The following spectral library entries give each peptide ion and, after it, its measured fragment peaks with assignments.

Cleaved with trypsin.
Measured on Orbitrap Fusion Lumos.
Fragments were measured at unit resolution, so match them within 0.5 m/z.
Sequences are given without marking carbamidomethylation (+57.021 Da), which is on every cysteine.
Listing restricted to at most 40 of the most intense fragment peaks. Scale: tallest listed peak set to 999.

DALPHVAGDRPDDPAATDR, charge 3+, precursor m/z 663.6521
mass=187.2;height=53 "b2"
mass=235.2;height=63
mass=473.5;height=31
mass=531.9;height=287 "y15³⁺"
mass=534.3;height=31 "b5"
mass=535.3;height=52
mass=557.5;height=58 "y10²⁺"
mass=558.3;height=32
mass=564.4;height=974 "y16³⁺"
mass=587.6;height=45
mass=592.4;height=48
mass=601.8;height=85 "y17³⁺"
mass=605.5;height=31
mass=612.4;height=38 "y6-H2O"
mass=623.5;height=47
mass=625.6;height=44
mass=630.4;height=326 "y6"
mass=633.4;height=82 "b6"
mass=641.4;height=29
mass=643.6;height=114 "y12²⁺"
mass=658.2;height=76
mass=679.1;height=397 "y13²⁺"
mass=728.6;height=463 "y14²⁺"
mass=742.9;height=32
mass=745.5;height=72 "y7"
mass=758.5;height=37
mass=771.6;height=32
mass=780.6;height=33
mass=797.1;height=194 "y15²⁺"
mass=826.5;height=53
mass=836.7;height=43
mass=845.7;height=999 "y16²⁺"
mass=872.7;height=42
mass=908.7;height=36
mass=927.7;height=32
mass=945.5;height=48
mass=957.5;height=43 "y9"
mass=963.5;height=36
mass=1060.5;height=164
mass=1129.6;height=46 "b11"
Certainty: 0.99

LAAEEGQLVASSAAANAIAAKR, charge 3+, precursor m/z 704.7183
mass=157.1;height=120 "y1-H2O or a2"
mass=185.1;height=236 "b2"
mass=256.2;height=119 "b3"
mass=445.5;height=146 "y4"
mass=558.4;height=130 "y5"
mass=565.8;height=131 "y12²⁺"
mass=601.6;height=382 "y13²⁺"
mass=610.4;height=262
mass=619.5;height=128
mass=629.4;height=146 "y6"
mass=651.1;height=364 "y14²⁺"
mass=686.5;height=105
mass=695.8;height=136
mass=699.4;height=112 "b7"
mass=707.6;height=210 "y15²⁺"
mass=723.5;height=328
mass=743.6;height=228 "y7"
mass=783.7;height=128
mass=799.9;height=290 "y17²⁺"
mass=800.6;height=440
mass=812.5;height=174 "b8"
mass=814.5;height=309 "y8"
mass=822.6;height=183
mass=855.3;height=140
mass=864.7;height=473 "y18²⁺"
mass=885.6;height=373 "y9"
mass=911.6;height=125 "b9"
mass=920.5;height=125
mass=929.2;height=369 "y19²⁺"
mass=937.6;height=406
mass=956.5;height=275 "y10"
mass=964.9;height=528 "y20²⁺"
mass=1000.3;height=260 "y21²⁺"
mass=1043.6;height=397 "y11"
mass=1122.7;height=141
mass=1130.7;height=587 "y12"
mass=1201.7;height=999 "y13"
mass=1237.7;height=142
mass=1300.8;height=291 "y14"
mass=1413.9;height=142 "y15"
Certainty: 0.99

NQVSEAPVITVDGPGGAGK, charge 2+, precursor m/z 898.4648
mass=226.1;height=54 "b2-NH3"
mass=243.1;height=269 "b2"
mass=325.2;height=42 "b3-NH3"
mass=342.2;height=208 "b3"
mass=411.3;height=50 "b4-H2O"
mass=429.3;height=48 "b4"
mass=486.3;height=99 "y6"
mass=512.3;height=39
mass=540.3;height=67 "b5-H2O"
mass=543.4;height=366 "y7"
mass=594.3;height=40
mass=611.4;height=53 "b6-H2O"
mass=629.3;height=54 "b6"
mass=658.4;height=194 "y8"
mass=741.3;height=44
mass=757.4;height=110 "y9"
mass=828.5;height=68
mass=834.6;height=94
mass=840.6;height=42 "y10-H2O"
mass=858.5;height=287 "y10"
mass=872.5;height=53
mass=889.7;height=40 "prec-H2O²⁺"
mass=905.5;height=44
mass=964.6;height=43
mass=971.5;height=167 "y11"
mass=1027.5;height=61
mass=1070.5;height=64 "y12"
mass=1085.7;height=59
mass=1095.5;height=64
mass=1106.6;height=48
mass=1113.6;height=47
mass=1149.7;height=111 "y13-H2O"
mass=1167.7;height=999 "y13"
mass=1220.7;height=44 "y14-H2O"
mass=1238.7;height=310 "y14"
mass=1367.8;height=120 "y15"
mass=1380.6;height=45
mass=1436.8;height=49
mass=1454.8;height=466 "y16"
mass=1553.9;height=198 "y17"
Certainty: 0.99

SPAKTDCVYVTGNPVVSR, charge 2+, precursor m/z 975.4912
mass=175.1;height=47 "y1"
mass=185.0;height=60 "b2"
mass=256.1;height=74 "b3"
mass=297.3;height=57
mass=384.3;height=101 "b4"
mass=485.3;height=82 "b5"
mass=540.4;height=48 "y5-NH3"
mass=557.4;height=183 "y5"
mass=600.3;height=82 "b6"
mass=671.5;height=49 "y6"
mass=728.4;height=171 "y7"
mass=760.4;height=74 "b7"
mass=772.5;height=51
mass=829.5;height=393 "y8"
mass=848.1;height=280 "y15²⁺"
mass=859.4;height=153 "b8"
mass=880.5;height=65
mass=883.8;height=92 "y16²⁺"
mass=889.3;height=81
mass=928.5;height=347 "y9"
mass=932.6;height=100
mass=938.8;height=63
mass=948.2;height=118
mass=957.6;height=103
mass=958.5;height=48
mass=966.7;height=262 "prec-H2O²⁺"
mass=1022.6;height=123 "b9"
mass=1030.5;height=93
mass=1091.6;height=744 "y10"
mass=1121.6;height=138 "b10"
mass=1190.7;height=228 "y11"
mass=1196.4;height=61
mass=1222.7;height=52 "b11"
mass=1350.7;height=484 "y12"
mass=1393.7;height=97 "b13"
mass=1465.8;height=600 "y13"
mass=1548.8;height=92 "y14-H2O"
mass=1566.8;height=999 "y14"
mass=1694.9;height=112 "y15"
mass=1765.9;height=144 "y16"
Certainty: 0.99

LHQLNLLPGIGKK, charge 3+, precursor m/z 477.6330
mass=300.3;height=205 "y6²⁺"
mass=301.0;height=50
mass=303.5;height=55
mass=337.6;height=69
mass=346.4;height=66
mass=351.6;height=48
mass=360.4;height=82 "b6²⁺"
mass=377.8;height=228
mass=379.2;height=56 "b3"
mass=453.3;height=106
mass=459.4;height=42
mass=460.3;height=52
mass=463.3;height=45
mass=468.5;height=61
mass=471.4;height=71
mass=492.4;height=43 "b4"
mass=502.4;height=100 "y5"
mass=541.4;height=49
mass=546.1;height=50
mass=557.4;height=67
mass=560.4;height=88
mass=581.4;height=90
mass=589.3;height=42 "b5-NH3"
mass=599.4;height=999 "y6"
mass=600.3;height=96 "y6+i"
mass=606.4;height=317 "b5"
mass=628.4;height=52
mass=657.4;height=79
mass=660.4;height=43
mass=673.4;height=43
mass=677.7;height=67
mass=691.4;height=74
mass=695.4;height=59
mass=702.4;height=77 "b6-NH3"
mass=712.5;height=45 "y7"
mass=719.5;height=684 "b6"
mass=741.5;height=112
mass=754.5;height=99
mass=769.7;height=42
mass=832.5;height=76 "b7"
Certainty: 0.99

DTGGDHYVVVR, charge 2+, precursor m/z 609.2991
mass=175.2;height=97 "y1"
mass=251.2;height=125
mass=274.1;height=84 "b3 or y2"
mass=316.2;height=105
mass=373.3;height=124 "y3"
mass=387.0;height=316 "y6²⁺"
mass=451.4;height=130
mass=460.7;height=122
mass=472.5;height=320 "y4"
mass=501.4;height=698 "y9²⁺"
mass=509.0;height=119
mass=547.9;height=136
mass=552.1;height=999 "y10²⁺"
mass=555.3;height=114 "a6"
mass=583.3;height=133 "b6"
mass=587.5;height=102
mass=592.0;height=144
mass=600.6;height=700 "prec-H2O²⁺"
mass=635.5;height=431 "y5"
mass=681.4;height=159
mass=682.4;height=88
mass=689.4;height=136
mass=707.8;height=140
mass=746.3;height=151 "b7"
mass=772.5;height=383 "y6"
mass=793.4;height=80
mass=802.5;height=209
mass=809.4;height=142
mass=810.5;height=323
mass=845.4;height=131 "b8"
mass=887.5;height=139 "y7"
mass=921.4;height=168
mass=938.5;height=208
mass=941.6;height=91
mass=944.5;height=291 "b9 or y8"
mass=1001.5;height=439 "y9"
mass=1016.6;height=204
mass=1043.5;height=152 "b10"
mass=1070.6;height=228
mass=1103.7;height=123
Certainty: 0.99